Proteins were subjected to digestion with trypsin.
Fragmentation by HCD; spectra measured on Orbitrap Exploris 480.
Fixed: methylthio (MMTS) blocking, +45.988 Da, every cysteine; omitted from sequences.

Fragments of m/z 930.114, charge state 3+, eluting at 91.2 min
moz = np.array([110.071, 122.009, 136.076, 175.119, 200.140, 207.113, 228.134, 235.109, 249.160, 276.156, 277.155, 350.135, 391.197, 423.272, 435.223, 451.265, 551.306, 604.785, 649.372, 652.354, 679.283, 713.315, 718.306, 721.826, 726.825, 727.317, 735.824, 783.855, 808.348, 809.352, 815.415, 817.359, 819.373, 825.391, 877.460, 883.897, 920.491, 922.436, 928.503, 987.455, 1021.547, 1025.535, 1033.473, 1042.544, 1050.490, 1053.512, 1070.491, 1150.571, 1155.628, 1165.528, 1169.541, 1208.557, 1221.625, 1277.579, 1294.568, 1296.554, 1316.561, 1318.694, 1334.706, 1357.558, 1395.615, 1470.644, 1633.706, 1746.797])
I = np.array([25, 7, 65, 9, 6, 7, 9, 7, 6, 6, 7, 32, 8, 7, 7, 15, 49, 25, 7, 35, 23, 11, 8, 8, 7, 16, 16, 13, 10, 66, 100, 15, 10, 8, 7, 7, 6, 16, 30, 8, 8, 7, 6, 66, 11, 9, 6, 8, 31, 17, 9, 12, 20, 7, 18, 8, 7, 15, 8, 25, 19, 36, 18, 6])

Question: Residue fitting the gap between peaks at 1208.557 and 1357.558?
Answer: Taking the difference yields 149.001, in agreement with cysteine (C) with methylthio (MMTS) blocking, residue mass 148.997.

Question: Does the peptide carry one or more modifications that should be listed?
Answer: None.

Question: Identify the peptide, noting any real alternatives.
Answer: LTVHPTPMSEDCLYLNIYTPAHAR
Posterior probability: 99%

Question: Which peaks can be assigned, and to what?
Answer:
| m/z | ion |
|---|---|
| 175.119 | y1 |
| 551.306 | y5 |
| 276.156 | y5^2 |
| 652.354 | y6 |
| 815.415 | y7 |
| 928.503 | y8 |
| 1042.544 | y9 |
| 1155.628 | y10 |
| 1318.694 | y11 |
| 1070.491 | y18^2 |
| 1169.541 | y20^2 |
| 451.265 | b4 |
| 649.372 | b6 |
| 877.460 | b8 |
| 1208.557 | b11 |
| 604.785 | b11^2 |
| 1357.558 | b12 |
| 679.283 | b12^2 |
| 1470.644 | b13 |
| 735.824 | b13^2 |
| 1633.706 | b14 |
| 817.359 | b14^2 |
| 1746.797 | b15 |
| 987.455 | b17^2 |
| 726.825 | b13-H2O^2 |
| 808.348 | b14-H2O^2 |
| 423.272 | a4 |
| 200.140 | int(LN-CO) |
| 228.134 | int(LN) |
| 249.160 | int(LY-CO) |
| 277.155 | int(LY) |
| 391.197 | int(YLN) |
| 110.071 | imm. H |
| 136.076 | imm. Y |
Probable co-eluting peptide: YADLTEDQLPSCESLK (2+), giving b2 235.109, b3 350.135, y7 809.352, y8 922.436, y9 1050.490, y10 1165.528, y11 1294.568, y12 1395.615